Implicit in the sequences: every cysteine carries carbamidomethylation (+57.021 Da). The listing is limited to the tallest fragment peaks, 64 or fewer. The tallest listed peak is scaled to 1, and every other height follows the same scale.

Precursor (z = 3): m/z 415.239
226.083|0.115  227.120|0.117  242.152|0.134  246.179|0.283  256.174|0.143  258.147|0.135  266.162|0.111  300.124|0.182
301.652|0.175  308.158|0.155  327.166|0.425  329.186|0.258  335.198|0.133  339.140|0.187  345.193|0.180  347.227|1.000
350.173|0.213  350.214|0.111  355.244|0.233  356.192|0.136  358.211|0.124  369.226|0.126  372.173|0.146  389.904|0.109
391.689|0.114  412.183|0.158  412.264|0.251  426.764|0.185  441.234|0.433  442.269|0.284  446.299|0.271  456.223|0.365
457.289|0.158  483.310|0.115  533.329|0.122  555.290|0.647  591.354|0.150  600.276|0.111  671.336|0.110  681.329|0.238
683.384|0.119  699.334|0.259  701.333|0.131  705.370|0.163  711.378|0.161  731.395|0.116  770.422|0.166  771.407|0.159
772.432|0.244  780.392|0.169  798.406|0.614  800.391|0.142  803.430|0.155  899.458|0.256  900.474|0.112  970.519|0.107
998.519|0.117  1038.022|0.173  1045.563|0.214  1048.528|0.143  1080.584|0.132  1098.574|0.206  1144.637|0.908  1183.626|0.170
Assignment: VVRSPDGSVTVK, probability 99%
Modifications: none | Molecular formula: C53H94N16O18 | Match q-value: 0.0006 | Source protein: Acyl-coenzyme A oxidase (POX1, P13711) | Position in protein: 309-320 | Species: Saccharomyces cerevisiae | Order not fixed by the main ion series: D6-G7, V11-K12
Interpreted peaks:
m/z 246.179: y2
m/z 347.227: y3
m/z 446.299: y4
m/z 533.329: y5
m/z 705.370: y7
m/z 1045.563: y10
m/z 1144.637: y11
m/z 355.244: b3
m/z 442.269: b4
m/z 711.378: b7
m/z 356.192: b7++
m/z 798.406: b8
m/z 998.519: b10
m/z 780.392: b8-H2O
m/z 1080.584: b11-NH3
m/z 683.384: a7

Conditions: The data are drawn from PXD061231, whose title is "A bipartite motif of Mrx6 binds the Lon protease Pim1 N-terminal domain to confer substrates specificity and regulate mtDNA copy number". Taxonomy: Saccharomyces cerevisiae. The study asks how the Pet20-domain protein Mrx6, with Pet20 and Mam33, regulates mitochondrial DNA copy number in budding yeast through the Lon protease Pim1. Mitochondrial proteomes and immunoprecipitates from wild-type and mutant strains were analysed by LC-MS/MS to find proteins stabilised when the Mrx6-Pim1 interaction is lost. Proteins were proteolysed with trypsin. The mass spectrometer was impact II. Where isotope peaks gave a fragment's charge, it was converted to its singly charged m/z.